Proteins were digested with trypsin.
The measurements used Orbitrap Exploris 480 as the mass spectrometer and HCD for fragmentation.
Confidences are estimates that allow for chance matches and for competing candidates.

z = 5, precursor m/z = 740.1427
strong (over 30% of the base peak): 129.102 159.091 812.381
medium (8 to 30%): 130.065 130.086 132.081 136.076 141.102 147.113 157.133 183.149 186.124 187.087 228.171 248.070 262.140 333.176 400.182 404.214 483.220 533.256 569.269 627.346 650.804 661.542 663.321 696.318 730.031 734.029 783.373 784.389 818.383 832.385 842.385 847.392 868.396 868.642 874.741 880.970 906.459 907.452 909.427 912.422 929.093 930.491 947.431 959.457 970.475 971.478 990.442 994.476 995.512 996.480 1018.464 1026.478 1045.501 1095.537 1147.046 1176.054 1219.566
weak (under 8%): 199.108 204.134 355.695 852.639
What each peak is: y1-H2O 129.102, y1-NH3 130.086, immonium Y 136.076, y1 147.113, immonium W 159.091, b2 228.171, y2 262.140, y3 333.176, b7-H2O^2 355.695, internal-PTSN 400.182, y4 404.214, y5 533.256, b6 627.346, y6 696.318, y20^3 818.383, y21^3 847.392, y8 906.459, y22^3 909.427, y24^3 947.431, b10 971.478, y25^3 990.442, y19^2 1147.046
Best hit: KVPTSNTEGGWSC[+57.0215]SLAEYIRH[+57.0215]NDMPIYEAADK (speculative); else KVPTSNTEGGWSC[+57.0215]SLAEYIRHNDM[+57.0215]PIYEAADK (speculative); else KVPTSNTEGGWSC[+57.0215]SLAE[+57.0215]YIRHNDMPIYEAADK (speculative)
Localization is not certain.